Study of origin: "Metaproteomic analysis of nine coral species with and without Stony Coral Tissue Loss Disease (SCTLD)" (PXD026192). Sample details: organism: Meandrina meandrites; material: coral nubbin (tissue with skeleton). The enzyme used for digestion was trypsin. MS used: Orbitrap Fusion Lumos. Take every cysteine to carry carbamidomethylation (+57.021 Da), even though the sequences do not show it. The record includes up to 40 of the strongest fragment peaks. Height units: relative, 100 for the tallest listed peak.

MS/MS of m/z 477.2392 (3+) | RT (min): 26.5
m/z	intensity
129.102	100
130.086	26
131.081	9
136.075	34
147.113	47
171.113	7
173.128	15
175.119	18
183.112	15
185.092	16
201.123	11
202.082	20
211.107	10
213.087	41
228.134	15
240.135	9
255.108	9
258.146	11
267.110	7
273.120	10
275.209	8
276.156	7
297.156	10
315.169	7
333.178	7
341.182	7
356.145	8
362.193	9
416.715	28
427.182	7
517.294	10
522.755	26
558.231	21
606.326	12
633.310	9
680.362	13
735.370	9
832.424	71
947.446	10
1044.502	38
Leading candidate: INSAPDPEEAMKK, probability 99%
Modifications: none
Elemental formula: C60H100N16O22S
Error: +2.7 ppm
Intensity explained: 71%
Bond coverage: 9 of 12
Precursor neutral mass: 1428.696 Da
Fragment matches:
m/z 129.102: y1-H2O
m/z 130.086: y1-NH3
m/z 147.113: y1
m/z 185.092: int. PD-CO
m/z 202.082: int. NS
m/z 211.107: b2-NH3
m/z 213.087: int. PD
m/z 228.134: b2
m/z 255.108: int. NSA-H2O
m/z 273.120: int. NSA
m/z 275.209: y2
m/z 297.156: b3-H2O
m/z 315.169: b3
m/z 356.145: int. PEE
m/z 416.715: y7++
m/z 427.182: int. PEEA
m/z 522.755: y9++
m/z 606.326: y5
m/z 735.370: y6
m/z 832.424: y7
m/z 947.446: y8
m/z 1044.502: y9